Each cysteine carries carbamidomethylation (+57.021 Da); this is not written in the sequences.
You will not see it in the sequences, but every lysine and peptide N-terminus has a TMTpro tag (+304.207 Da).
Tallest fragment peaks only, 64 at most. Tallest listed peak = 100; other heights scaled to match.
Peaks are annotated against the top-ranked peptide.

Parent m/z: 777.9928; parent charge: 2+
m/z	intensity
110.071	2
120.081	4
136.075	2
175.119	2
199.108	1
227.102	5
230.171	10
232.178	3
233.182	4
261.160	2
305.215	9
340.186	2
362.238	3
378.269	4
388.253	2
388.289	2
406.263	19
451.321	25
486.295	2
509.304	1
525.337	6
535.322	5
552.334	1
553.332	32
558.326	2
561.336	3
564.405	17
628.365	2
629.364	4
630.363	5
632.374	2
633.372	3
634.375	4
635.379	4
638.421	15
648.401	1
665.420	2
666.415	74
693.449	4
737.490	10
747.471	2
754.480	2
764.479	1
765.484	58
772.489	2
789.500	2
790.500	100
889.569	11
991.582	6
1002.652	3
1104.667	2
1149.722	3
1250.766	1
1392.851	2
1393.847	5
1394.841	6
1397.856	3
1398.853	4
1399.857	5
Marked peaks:
ion	m/z
F immonium	120.081
internal PE-CO	199.108
internal PE	227.102
internal FL	261.160
tag ion	305.215
internal PEI	340.186
a1+	378.269
b1+	406.263
y1+	451.321
a2+	525.337
b2-H2O+	535.322
b2+	553.332
y2+	564.405
a3+	638.421
b3-H2O+	648.401
b3+	666.415
y3+	693.449
a4+	737.490
b4-H2O+	747.471
b4+	765.484
y4-H2O+	772.489
y4+	790.500
y5+	889.569
b6+	991.582
y6+	1002.652
b7+	1104.667
y7+	1149.722
Candidate: TFLVPEIK, probability 0.99
Modifications: only the fixed ones; Chemical formula: C62[13C]14H125N11[15N]4O18; Error: +2.1 ppm; Cleavages seen: 7 of 7; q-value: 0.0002; From protein: Calmodulin-regulated spectrin-associated protein 3 (CAMSAP3, Q9P1Y5); Protein positions: 15-22; Taxon: Homo sapiens

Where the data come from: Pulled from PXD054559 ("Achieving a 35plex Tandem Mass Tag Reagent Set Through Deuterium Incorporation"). The sample under study is from Homo sapiens. The proteins were cleaved with trypsin. Frag. method: HCD.